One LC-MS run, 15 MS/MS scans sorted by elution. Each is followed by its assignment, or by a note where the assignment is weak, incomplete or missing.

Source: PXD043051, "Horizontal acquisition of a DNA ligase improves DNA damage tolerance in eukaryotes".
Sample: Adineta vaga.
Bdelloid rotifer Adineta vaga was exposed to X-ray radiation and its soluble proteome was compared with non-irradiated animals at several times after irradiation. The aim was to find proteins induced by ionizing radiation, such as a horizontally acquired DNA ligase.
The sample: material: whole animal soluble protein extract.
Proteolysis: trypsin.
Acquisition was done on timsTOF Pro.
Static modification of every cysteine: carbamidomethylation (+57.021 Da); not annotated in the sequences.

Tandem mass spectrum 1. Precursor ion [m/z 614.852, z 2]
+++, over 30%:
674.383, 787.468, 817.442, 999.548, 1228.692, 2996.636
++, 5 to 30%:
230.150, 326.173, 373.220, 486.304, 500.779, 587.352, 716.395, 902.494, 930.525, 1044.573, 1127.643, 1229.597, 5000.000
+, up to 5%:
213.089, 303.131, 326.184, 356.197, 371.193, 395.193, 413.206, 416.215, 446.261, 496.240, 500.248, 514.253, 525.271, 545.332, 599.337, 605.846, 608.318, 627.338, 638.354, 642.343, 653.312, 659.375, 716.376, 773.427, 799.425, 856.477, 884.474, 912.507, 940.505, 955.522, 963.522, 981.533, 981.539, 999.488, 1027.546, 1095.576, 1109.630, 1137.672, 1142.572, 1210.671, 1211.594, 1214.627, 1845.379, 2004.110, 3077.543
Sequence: TKPDLSTLPTR
P(correct): 99%
Calculated monoisotopic mass: 1227.6823 Da | Share of listed intensity explained: 60% | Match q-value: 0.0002 | Order not shown by the fragments: P9-R11
Assignments:
* 373.220 = y3
* 486.304 = y4
* 587.352 = y5
* 674.383 = y6
* 787.468 = y7
* 902.494 = y8
* 999.548 = y9
* 1127.643 = y10
* 230.150 = b2
* 642.343 = b6
* 856.477 = b8
* 356.197 = y3-NH3
* 981.539 = y9-H2O
* 1109.630 = y10-H2O
* 605.846 = precursor-H2O 2+
* 1228.692 = precursor
* 213.089 = int PD
* 326.173 = int PDL
* 413.206 = int PDLS
* 514.253 = int PDLST
* 627.338 = int PDLSTL

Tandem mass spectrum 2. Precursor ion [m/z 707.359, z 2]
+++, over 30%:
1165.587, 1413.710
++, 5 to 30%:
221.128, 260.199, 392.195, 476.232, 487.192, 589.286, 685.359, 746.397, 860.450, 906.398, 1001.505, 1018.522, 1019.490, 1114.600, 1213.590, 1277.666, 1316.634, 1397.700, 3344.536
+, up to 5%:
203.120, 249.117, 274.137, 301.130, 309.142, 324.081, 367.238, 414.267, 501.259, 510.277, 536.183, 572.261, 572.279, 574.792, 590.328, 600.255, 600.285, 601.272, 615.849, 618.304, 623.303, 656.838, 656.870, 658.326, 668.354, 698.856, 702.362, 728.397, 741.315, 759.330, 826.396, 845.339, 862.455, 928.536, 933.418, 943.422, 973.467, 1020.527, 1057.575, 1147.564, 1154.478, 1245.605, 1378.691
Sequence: TFFGTGGKENDLK
P(correct): 99%
Calculated monoisotopic mass: 1412.6936 Da | Share of listed intensity explained: 51% | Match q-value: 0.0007 | Order not shown by the fragments: G4-T5, E9-D11, L12-K13
Assignments:
* 260.199 = y2
* 618.304 = y5
* 746.397 = y6
* 860.450 = y8
* 1018.522 = y10
* 1165.587 = y11
* 656.838 = y12 2+
* 601.272 = y5-NH3
* 728.397 = y6-H2O
* 1001.505 = y10-NH3
* 501.259 = y10-NH3 2+
* 1147.564 = y11-H2O
* 574.792 = y11-NH3 2+
* 221.128 = a2
* 1413.710 = precursor
Another precursor seems to contribute: HYGEIIIHNYR (2+), giving b2 301.130, b4 487.192, y4 589.286, y7 928.536, y9 1114.600, y10 1277.666

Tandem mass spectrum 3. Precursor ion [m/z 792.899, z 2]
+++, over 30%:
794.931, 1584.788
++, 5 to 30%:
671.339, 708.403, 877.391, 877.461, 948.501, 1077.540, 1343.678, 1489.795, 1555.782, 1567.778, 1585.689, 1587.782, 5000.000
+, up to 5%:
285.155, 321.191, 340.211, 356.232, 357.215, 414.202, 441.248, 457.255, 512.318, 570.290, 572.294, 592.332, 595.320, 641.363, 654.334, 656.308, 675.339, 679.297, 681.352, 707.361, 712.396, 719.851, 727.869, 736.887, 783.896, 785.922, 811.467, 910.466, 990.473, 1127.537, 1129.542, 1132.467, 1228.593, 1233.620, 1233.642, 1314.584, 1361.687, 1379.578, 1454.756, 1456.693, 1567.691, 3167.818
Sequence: KDLTHLSDEEIER
P(correct): 90%
Calculated monoisotopic mass: 1583.7791 Da | Share of listed intensity explained: 39% | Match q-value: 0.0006 | Order not shown by the fragments: S7-D8, E9-R13
Assignments:
* 675.339 = y5
* 877.391 = y7
* 990.473 = y8
* 1127.537 = y9
* 1228.593 = y10
* 671.339 = y11 2+
* 1456.693 = y12
* 357.215 = b3
* 595.320 = b5
* 708.403 = b6
* 910.466 = b8
* 719.851 = y12-H2O 2+
* 783.896 = precursor-H2O 2+
* 1584.788 = precursor

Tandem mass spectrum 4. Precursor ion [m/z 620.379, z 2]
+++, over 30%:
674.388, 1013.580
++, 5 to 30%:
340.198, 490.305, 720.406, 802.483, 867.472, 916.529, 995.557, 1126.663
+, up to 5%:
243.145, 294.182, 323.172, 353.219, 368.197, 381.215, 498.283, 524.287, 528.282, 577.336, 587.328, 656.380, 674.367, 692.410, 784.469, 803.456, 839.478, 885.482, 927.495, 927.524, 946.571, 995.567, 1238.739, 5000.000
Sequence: LLPNKPSPVFK
P(correct): 99%
Calculated monoisotopic mass: 1238.7387 Da | Share of listed intensity explained: 81% | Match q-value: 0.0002 | From protein: MIF4G domain-containing protein (XAT740_LOCUS45282, A0A815Z5A5) | Order not shown by the fragments: P8-V9, F10-K11
Assignments:
* 294.182 = y2
* 490.305 = y4
* 577.336 = y5
* 674.388 = y6
* 802.483 = y7
* 916.529 = y8
* 1013.580 = y9
* 1126.663 = y10
* 946.571 = b9
* 656.380 = y6-H2O
* 784.469 = y7-H2O
* 995.567 = y9-H2O
* 243.145 = int NK
* 340.198 = int PNK
* 381.215 = int PSPV
* 524.287 = int PNKPS
* 528.282 = int PSPVF

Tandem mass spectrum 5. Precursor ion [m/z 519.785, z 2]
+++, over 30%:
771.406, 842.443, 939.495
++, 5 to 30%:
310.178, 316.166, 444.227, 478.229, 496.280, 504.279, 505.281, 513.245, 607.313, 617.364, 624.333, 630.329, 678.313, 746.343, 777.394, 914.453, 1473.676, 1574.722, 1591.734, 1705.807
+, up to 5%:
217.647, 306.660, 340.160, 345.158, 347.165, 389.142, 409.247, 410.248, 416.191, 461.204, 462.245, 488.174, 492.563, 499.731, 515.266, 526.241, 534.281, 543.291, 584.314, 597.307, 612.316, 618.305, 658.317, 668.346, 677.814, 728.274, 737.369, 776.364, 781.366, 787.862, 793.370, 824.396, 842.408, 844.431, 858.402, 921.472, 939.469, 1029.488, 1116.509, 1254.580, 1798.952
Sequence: VPAFQSVYK
P(correct): 99%
Calculated monoisotopic mass: 1037.5546 Da | Share of listed intensity explained: 61% | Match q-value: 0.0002 | Order not shown by the fragments: Y8-K9
Assignments:
* 310.178 = y2
* 409.247 = y3
* 496.280 = y4
* 624.333 = y5
* 771.406 = y6
* 842.443 = y7
* 939.495 = y8
* 543.291 = b5
* 630.329 = b6
* 607.313 = y5-NH3
* 921.472 = y8-H2O
* 612.316 = b6-H2O
* 316.166 = int PAF
* 444.227 = int PAFQ
* 478.229 = int QSVY

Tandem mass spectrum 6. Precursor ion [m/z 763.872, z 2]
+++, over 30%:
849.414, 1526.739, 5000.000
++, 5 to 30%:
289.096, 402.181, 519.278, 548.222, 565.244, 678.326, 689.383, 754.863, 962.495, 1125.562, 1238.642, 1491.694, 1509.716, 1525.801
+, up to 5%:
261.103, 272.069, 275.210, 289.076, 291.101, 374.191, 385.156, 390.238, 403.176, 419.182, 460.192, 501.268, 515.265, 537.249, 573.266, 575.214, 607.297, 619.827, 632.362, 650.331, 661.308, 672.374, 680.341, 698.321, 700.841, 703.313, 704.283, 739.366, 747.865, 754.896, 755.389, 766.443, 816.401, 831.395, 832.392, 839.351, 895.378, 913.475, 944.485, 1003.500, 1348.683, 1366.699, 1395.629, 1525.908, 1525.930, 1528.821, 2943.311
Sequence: CQIYICGIEDKK
P(correct): 50%
Close rivals: CQLYICGIEDKK (50%)
Assignments (best match):
* 275.210 = y2
* 390.238 = y3
* 519.278 = y4
* 632.362 = y5
* 689.383 = y6
* 849.414 = y7
* 962.495 = y8
* 1125.562 = y9
* 1238.642 = y10
* 619.827 = y10 2+
* 1366.699 = y11
* 289.096 = b2
* 402.181 = b3
* 565.244 = b4
* 678.326 = b5
* 895.378 = b7
* 501.268 = y4-H2O
* 831.395 = y7-H2O
* 832.392 = y7-NH3
* 944.485 = y8-H2O
* 1348.683 = y11-H2O
* 272.069 = b2-NH3
* 385.156 = b3-NH3
* 548.222 = b4-NH3
* 661.308 = b5-NH3
* 261.103 = a2
* 374.191 = a3
* 537.249 = a4
* 650.331 = a5
* 754.863 = precursor-H2O 2+
* 1526.739 = precursor

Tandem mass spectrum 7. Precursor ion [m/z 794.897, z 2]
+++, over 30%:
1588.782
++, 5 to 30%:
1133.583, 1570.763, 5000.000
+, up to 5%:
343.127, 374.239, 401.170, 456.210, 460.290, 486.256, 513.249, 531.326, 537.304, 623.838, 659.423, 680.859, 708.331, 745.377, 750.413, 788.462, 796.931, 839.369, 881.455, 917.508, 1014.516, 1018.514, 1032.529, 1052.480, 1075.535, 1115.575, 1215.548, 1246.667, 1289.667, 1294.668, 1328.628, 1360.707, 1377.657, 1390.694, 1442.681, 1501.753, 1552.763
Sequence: (+42.01)-GENLTDEEKATIAR
P(correct): 99%
Calculated monoisotopic mass: 1587.7740 Da | Share of listed intensity explained: 66% | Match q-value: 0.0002 | From protein: F-actin-capping protein subunit alpha (EDS130_LOCUS2430, A0A813PEG7) | Order not shown by the fragments: T11-R14
Assignments:
* 460.290 = y4
* 531.326 = y5
* 659.423 = y6
* 788.462 = y7
* 917.508 = y8
* 1032.529 = y9
* 1133.583 = y10
* 1246.667 = y11
* 623.838 = y11 2+
* 1360.707 = y12
* 680.859 = y12 2+
* 745.377 = y13 2+
* 343.127 = b3
* 456.210 = b4
* 1014.516 = y9-H2O
* 1115.575 = y10-H2O
* 1588.782 = precursor

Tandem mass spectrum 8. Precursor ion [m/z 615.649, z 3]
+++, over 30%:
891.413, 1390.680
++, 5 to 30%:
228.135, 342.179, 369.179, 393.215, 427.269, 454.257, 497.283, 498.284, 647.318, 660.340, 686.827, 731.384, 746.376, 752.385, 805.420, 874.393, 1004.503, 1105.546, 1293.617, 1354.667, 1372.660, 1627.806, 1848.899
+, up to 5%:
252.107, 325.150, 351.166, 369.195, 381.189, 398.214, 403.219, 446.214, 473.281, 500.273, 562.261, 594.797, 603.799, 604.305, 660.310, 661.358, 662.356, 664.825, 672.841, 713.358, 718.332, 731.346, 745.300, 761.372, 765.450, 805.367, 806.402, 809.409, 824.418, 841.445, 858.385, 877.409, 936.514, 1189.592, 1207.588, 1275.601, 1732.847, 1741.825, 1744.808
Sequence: LNNLPSTTLCAYVNHK
P(correct): 99%
Calculated monoisotopic mass: 1843.9251 Da | Share of listed intensity explained: 68% | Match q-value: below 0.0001 | Order not shown by the fragments: L1-N2, N14-K16
Assignments:
* 398.214 = y3
* 497.283 = y4
* 660.340 = y5
* 731.384 = y6
* 891.413 = y7
* 446.214 = y7 2+
* 1004.503 = y8
* 1105.546 = y9
* 603.799 = y10 2+
* 1293.617 = y11
* 647.318 = y11 2+
* 1390.680 = y12
* 752.385 = y13 2+
* 809.409 = y14 2+
* 228.135 = b2
* 342.179 = b3
* 841.445 = b8
* 381.189 = y3-NH3
* 874.393 = y7-NH3
* 594.797 = y10-H2O 2+
* 1275.601 = y11-H2O
* 1372.660 = y12-H2O
* 686.827 = y12-H2O 2+
* 325.150 = b3-NH3
* 824.418 = b8-NH3
* 936.514 = b9-H2O
* 252.107 = int NH
* 403.219 = int STTL
* 500.273 = int PSTTL

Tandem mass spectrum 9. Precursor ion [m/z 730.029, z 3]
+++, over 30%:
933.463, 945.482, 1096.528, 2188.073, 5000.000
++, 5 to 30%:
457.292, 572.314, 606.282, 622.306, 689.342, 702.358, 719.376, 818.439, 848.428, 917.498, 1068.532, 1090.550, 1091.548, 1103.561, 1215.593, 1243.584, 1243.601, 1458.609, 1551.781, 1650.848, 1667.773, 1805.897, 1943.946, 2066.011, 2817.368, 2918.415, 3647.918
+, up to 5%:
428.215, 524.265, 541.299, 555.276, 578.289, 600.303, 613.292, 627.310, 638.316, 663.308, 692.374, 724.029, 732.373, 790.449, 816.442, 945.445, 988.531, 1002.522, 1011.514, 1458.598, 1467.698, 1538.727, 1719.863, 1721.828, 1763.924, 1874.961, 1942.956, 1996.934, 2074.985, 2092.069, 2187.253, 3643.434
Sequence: IMHSHLVDYFPEFDGPKR
P(correct): 99%
Calculated monoisotopic mass: 2187.0571 Da | Share of listed intensity explained: 57% | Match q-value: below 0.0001 | Order not shown by the fragments: H3-S4, E12-F13, G15-R18
Assignments:
* 457.292 = y4
* 572.314 = y5
* 848.428 = y7
* 945.482 = y8
* 1719.863 = y14
* 1943.946 = y16
* 2074.985 = y17
* 606.282 = b5
* 719.376 = b6
* 818.439 = b7
* 933.463 = b8
* 1096.528 = b9
* 1243.601 = b10
* 622.306 = b10 2+
* 702.358 = y6-NH3
* 613.292 = b10-H2O 2+
* 1996.934 = b17-NH3
* 578.289 = a5
* 1068.532 = a9
* 724.029 = precursor-H2O 3+
* 2188.073 = precursor

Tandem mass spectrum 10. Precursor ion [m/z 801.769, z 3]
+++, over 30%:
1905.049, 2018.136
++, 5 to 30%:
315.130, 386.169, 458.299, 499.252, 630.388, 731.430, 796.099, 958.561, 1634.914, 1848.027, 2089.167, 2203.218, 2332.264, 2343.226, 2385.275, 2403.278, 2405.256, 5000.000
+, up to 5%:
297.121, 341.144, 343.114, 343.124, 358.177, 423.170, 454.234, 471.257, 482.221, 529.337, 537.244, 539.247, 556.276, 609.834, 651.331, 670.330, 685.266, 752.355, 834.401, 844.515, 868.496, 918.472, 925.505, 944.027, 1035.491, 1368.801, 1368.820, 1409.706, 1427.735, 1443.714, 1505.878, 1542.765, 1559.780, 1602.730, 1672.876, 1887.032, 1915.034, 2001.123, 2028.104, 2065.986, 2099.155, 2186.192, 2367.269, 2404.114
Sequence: AENAIGNVEHPVTLNITTAPTLK
P(correct): 99%
Calculated monoisotopic mass: 2402.2805 Da | Share of listed intensity explained: 75% | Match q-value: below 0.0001 | From protein: Ig-like domain-containing protein (XAT740_LOCUS46702, A0A816A7B5) | Order not shown by the fragments: N7-V8, P11-L14, P20-K23
Assignments:
* 458.299 = y4
* 529.337 = y5
* 630.388 = y6
* 731.430 = y7
* 844.515 = y8
* 958.561 = y9
* 1368.801 = y13
* 1505.878 = y14
* 1634.914 = y15
* 1848.027 = y17
* 1905.049 = y18
* 2018.136 = y19
* 2089.167 = y20
* 2203.218 = y21
* 2332.264 = y22
* 315.130 = b3
* 386.169 = b4
* 499.252 = b5
* 556.276 = b6
* 1035.491 = b10
* 1559.780 = b15
* 1672.876 = b16
* 1887.032 = y18-H2O
* 944.027 = y18-H2O 2+
* 2001.123 = y19-NH3
* 2186.192 = y21-NH3
* 297.121 = b3-H2O
* 482.221 = b5-NH3
* 539.247 = b6-NH3
* 752.355 = b8-NH3
* 1427.735 = b14-H2O
* 1542.765 = b15-NH3
* 471.257 = a5
* 796.099 = precursor-NH3 3+

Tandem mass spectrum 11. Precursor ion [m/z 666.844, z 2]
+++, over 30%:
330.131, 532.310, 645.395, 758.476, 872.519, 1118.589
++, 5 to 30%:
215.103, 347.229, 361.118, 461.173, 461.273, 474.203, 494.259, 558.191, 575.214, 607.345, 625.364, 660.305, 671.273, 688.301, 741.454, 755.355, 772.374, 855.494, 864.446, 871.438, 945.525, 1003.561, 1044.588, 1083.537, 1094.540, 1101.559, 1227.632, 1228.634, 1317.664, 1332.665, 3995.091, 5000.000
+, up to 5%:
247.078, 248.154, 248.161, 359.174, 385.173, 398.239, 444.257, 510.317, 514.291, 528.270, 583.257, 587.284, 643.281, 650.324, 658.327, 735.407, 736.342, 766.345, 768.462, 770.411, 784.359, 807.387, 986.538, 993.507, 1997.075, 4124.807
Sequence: DVDMNLLANVTK
P(correct): 99%
Calculated monoisotopic mass: 1331.6755 Da | Share of listed intensity explained: 73% | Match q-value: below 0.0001 | Order not shown by the fragments: D1-V2, T11-K12
Assignments:
* 248.161 = y2
* 347.229 = y3
* 461.273 = y4
* 532.310 = y5
* 645.395 = y6
* 758.476 = y7
* 872.519 = y8
* 1003.561 = y9
* 1118.589 = y10
* 215.103 = b2
* 330.131 = b3
* 461.173 = b4
* 575.214 = b5
* 688.301 = b6
* 741.454 = y7-NH3
* 855.494 = y8-NH3
* 986.538 = y9-NH3
* 1101.559 = y10-NH3
* 558.191 = b5-NH3
* 671.273 = b6-NH3
* 784.359 = b7-NH3
* 660.305 = a6
* 658.327 = precursor-NH3 2+
* 247.078 = int DM
* 359.174 = int MNL
* 361.118 = int DMN
* 398.239 = int LANV
* 474.203 = int DMNL

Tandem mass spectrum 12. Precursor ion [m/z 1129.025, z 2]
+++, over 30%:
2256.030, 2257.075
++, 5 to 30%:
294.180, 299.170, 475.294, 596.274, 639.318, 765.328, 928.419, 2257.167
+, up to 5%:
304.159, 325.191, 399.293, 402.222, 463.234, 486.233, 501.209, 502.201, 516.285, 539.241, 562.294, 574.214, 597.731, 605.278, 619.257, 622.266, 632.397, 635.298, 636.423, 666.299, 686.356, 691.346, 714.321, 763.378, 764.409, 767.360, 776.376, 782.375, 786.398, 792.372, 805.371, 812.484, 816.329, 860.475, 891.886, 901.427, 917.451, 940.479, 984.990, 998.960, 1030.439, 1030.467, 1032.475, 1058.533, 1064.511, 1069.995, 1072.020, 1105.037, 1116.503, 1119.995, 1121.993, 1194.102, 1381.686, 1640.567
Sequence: YVFEGANFPTTPEAM(+15.99)EYFK
P(correct): 90%
Calculated monoisotopic mass: 2256.0085 Da | Share of listed intensity explained: 8% | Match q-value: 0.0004 | Order not shown by the fragments: Y1-E4, A6-F8, P9-T11, P12-Y17, F18-K19
Assignments:
* 294.180 = y2
* 1030.467 = y8
* 539.241 = b4
* 596.274 = b5
* 928.419 = b8
* 1119.995 = precursor-H2O 2+

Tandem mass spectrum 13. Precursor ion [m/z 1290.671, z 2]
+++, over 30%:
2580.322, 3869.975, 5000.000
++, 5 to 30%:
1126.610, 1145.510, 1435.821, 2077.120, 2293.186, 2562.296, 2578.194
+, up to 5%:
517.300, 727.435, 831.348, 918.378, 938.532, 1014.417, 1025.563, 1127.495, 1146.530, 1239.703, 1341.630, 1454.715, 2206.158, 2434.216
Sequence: TWSEPTESNLPVLTSPNPIEQLK
P(correct): 99%
Calculated monoisotopic mass: 2579.3119 Da | Share of listed intensity explained: 64% | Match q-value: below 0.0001 | From protein: Beta-galactosidase (EDS130_LOCUS10806, A0A813XNJ2) | Order not shown by the fragments: T1-W2, P5-E7, N9-L10, P11-V12, P16-N17, P18-I19, E20-L22
Assignments:
* 517.300 = y4
* 727.435 = y6
* 938.532 = y8
* 1025.563 = y9
* 1126.610 = y10
* 1239.703 = y11
* 1435.821 = y13
* 2077.120 = y19
* 2206.158 = y20
* 2293.186 = y21
* 831.348 = b7
* 918.378 = b8
* 1145.510 = b10
* 1341.630 = b12
* 1454.715 = b13
* 2434.216 = b22
* 1014.417 = b9-H2O
* 1127.495 = b10-H2O
* 2580.322 = precursor

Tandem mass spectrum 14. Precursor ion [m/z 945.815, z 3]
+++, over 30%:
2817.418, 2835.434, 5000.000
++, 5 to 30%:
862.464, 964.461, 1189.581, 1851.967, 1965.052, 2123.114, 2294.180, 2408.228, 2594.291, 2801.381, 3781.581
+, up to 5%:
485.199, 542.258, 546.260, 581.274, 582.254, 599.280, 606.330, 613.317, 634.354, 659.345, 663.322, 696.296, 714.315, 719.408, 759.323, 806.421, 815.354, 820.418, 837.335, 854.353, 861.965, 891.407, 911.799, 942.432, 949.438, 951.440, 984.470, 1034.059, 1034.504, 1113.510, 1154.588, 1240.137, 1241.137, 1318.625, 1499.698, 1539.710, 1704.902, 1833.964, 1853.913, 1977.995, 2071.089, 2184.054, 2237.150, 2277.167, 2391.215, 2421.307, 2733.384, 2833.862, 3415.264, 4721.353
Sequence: QLDANGNGTIEPSDLVHANGILTNLMK
P(correct): 90%
Calculated monoisotopic mass: 2834.4233 Da | Share of listed intensity explained: 49% | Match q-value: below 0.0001 | Order not shown by the fragments: Q1-L2, G8-T9, P12-I21, T23-K27
Assignments:
* 606.330 = y5
* 719.408 = y6
* 861.965 = y16 2+
* 1851.967 = y17
* 1965.052 = y18
* 2123.114 = y20
* 2237.150 = y21
* 2294.180 = y22
* 2408.228 = y23
* 1240.137 = y24 2+
* 2594.291 = y25
* 542.258 = b5
* 599.280 = b6
* 984.470 = b10
* 1113.510 = b11
* 1704.902 = y16-H2O
* 1833.964 = y17-H2O
* 2277.167 = y22-NH3
* 2391.215 = y23-NH3
* 581.274 = b6-H2O
* 582.254 = b6-NH3
* 696.296 = b7-NH3
* 2835.434 = precursor
* 862.464 = y16 2+ 13C

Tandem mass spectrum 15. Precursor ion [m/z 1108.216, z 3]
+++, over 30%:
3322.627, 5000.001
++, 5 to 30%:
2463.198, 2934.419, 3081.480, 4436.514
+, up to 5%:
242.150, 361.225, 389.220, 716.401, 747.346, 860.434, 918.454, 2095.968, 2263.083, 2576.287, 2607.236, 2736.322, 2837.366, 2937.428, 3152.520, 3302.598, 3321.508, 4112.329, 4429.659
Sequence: GIAFPTCLSINNYICHFSPLVSDPDMILK
P(correct): 90%
Calculated monoisotopic mass: 3321.6236 Da | Share of listed intensity explained: 73% | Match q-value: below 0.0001 | Order not shown by the fragments: G1-I2, S9-I10, N11-S18, P19-V21, S22-D23, P24-K29
Assignments:
* 716.401 = y6
* 918.454 = y8
* 2263.083 = y19
* 2463.198 = y21
* 2576.287 = y22
* 2736.322 = y23
* 2837.366 = y24
* 2934.419 = y25
* 3081.480 = y26
* 3152.520 = y27
* 242.150 = b3
* 389.220 = b4
* 747.346 = b7
* 860.434 = b8
* 2095.968 = b18
* 2607.236 = b23
* 361.225 = a4
* 3322.627 = precursor